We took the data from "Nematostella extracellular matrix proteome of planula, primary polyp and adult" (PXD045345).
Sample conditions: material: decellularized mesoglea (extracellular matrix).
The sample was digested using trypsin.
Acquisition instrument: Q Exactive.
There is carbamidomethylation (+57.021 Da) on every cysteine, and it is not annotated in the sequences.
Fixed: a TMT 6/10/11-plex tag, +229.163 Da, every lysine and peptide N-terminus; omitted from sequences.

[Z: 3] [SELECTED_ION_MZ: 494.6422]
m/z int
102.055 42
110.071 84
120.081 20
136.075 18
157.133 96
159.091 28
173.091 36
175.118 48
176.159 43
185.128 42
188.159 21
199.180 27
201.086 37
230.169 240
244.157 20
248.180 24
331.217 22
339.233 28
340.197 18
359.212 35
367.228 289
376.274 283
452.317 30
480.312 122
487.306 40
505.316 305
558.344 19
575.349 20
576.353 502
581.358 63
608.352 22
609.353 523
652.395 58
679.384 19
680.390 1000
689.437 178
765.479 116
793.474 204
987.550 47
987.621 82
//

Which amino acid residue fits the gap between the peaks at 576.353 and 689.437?
Spacing 113.084 -> leucine or isoleucine (L/I), residue mass 113.084.

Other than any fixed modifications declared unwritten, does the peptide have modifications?
Modifications to report: none.

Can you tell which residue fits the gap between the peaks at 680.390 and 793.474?
Measured gap 113.084 versus residue mass 113.084: a match to leucine or isoleucine (L/I).

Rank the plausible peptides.
HIEAIIAEK
Conf.: 99%
Other contenders: none in contention

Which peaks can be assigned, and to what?
376.274: y1, 505.316: y2, 576.353: y3, 689.437: y4, 558.344: y8 2+, 367.228: b1, 480.312: b2, 609.353: b3, 680.390: b4, 793.474: b5, 487.306: y2-H2O, 244.157: y2-H2O 2+, 339.233: a1, 452.317: a2, 581.358: a3, 652.395: a4, 765.479: a5, 157.133: internal AI-CO, 173.091: internal EA-CO, 185.128: internal AI, 201.086: internal EA, 102.055: imm. E, 110.071: imm. H, 230.169: cleaved tag

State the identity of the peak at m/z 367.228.
The annotation at m/z 367.228 is b1, which stands for the first residue (H), charge 1+.

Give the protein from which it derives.
FYVE-type domain-containing protein (NEMVEDRAFT_v1g178508, A7RIS9), residues 482 to 490.